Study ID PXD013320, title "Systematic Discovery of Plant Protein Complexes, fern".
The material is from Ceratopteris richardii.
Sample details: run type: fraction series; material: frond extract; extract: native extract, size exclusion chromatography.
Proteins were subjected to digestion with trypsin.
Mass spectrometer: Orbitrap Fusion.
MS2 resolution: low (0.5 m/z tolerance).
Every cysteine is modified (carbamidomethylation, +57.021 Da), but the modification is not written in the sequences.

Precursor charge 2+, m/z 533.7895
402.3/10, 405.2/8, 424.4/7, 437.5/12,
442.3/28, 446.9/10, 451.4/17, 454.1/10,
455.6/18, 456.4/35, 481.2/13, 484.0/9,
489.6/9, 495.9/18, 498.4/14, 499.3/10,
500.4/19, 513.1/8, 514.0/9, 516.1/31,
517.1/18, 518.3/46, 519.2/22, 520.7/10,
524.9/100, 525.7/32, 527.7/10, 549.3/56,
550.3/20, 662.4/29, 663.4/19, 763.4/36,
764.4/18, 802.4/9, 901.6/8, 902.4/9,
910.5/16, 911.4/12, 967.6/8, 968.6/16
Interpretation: VGFTLFHVF - secure
Molecular formula: C55H75N11O11
Precursor error: -0.3 ppm
Intensity explained: 50%
Bonds covered: 8 of 8
Source protein: Dirigent protein (KP509_02G109400, A0A8T2V9I6)
Location: 114-122
Cleavage: one end was not made by the enzyme
Order not shown by the fragments: none
Interpreted peaks: 402.3 is y3 | 405.2 is b4 | 451.4 is b8 2+ | 518.3 is b5 | 524.9 is p-H2O 2+ | 549.3 is y4 | 550.3 is y4 M+1 | 662.4 is y5 | 763.4 is y6 | 764.4 is y6 M+1 | 802.4 is b7 | 901.6 is b8 | 910.5 is y7 | 911.4 is y7 M+1 | 967.6 is y8